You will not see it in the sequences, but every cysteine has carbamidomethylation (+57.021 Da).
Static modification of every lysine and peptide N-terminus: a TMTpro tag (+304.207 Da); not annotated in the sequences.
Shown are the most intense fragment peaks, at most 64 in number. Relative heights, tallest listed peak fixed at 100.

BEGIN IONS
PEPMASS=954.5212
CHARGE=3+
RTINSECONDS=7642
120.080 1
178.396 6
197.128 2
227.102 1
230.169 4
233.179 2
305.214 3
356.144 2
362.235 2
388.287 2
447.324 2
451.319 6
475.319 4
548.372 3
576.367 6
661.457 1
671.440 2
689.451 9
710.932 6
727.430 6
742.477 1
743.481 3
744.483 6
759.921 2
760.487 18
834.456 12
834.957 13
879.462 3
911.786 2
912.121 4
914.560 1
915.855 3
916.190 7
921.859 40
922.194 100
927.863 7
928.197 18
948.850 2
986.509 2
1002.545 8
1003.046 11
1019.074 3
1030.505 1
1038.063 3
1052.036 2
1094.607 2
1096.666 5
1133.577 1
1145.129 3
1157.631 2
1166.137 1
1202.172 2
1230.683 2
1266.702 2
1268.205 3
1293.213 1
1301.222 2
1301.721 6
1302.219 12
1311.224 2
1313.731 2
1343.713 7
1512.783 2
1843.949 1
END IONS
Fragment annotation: 120.080 (imm. F), 305.214 (cleaved tag), 362.235 (b(1)), 447.324 (a(2)), 451.319 (y(1)), 475.319 (b(2)), 548.372 (a(3)), 576.367 (b(3)), 661.457 (a(4)), 671.440 (b(4)-H2O), 689.451 (b(4)), 710.932 (b(12)-H3PO4²⁺), 727.430 (y(3)), 742.477 (b(5)-H2O), 759.921 (b(12)²⁺), 760.487 (b(5)), 834.456 (y(12)²⁺), 834.957 (y(12)²⁺ isotope), 914.560 (b(7)), 921.859 (parent-H3PO4³⁺), 922.194 (parent-H3PO4³⁺ isotope), 948.850 (parent-NH3³⁺), 986.509 (y(6)), 1002.545 (y(16)-H3PO4²⁺), 1003.046 (y(16)-H3PO4²⁺ isotope), 1019.074 (b(18)-H3PO4²⁺), 1038.063 (y(17)-H3PO4²⁺), 1094.607 (y(18)-H3PO4²⁺), 1096.666 (b(9)-H3PO4), 1133.577 (y(7)), 1145.129 (y(19)-H3PO4²⁺), 1343.713 (y(9))
Shortlist:
  GLTLAPGLS[Phospho]PARPLFGSDFEK - 99%
Formula: C116[13C]14H208N27[15N]4O38P; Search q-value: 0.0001; Protein match: Interferon regulatory factor 2-binding protein 1 (IRF2BP1, Q8IU81); Location: 178-198; Neutral mass: 2860.542 Da; Stretches of unproven order: P6-G7, L8-S9, P10-R12, P13-L14, G16-D18, F19-E20

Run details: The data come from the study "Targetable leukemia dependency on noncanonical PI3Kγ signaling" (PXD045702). Species of origin: Homo sapiens. The sample: extract: phosphopeptide enrichment (Fe-NTA). The digest was prepared with trypsin. MS/MS on Orbitrap Fusion Lumos, fragmentation by HCD.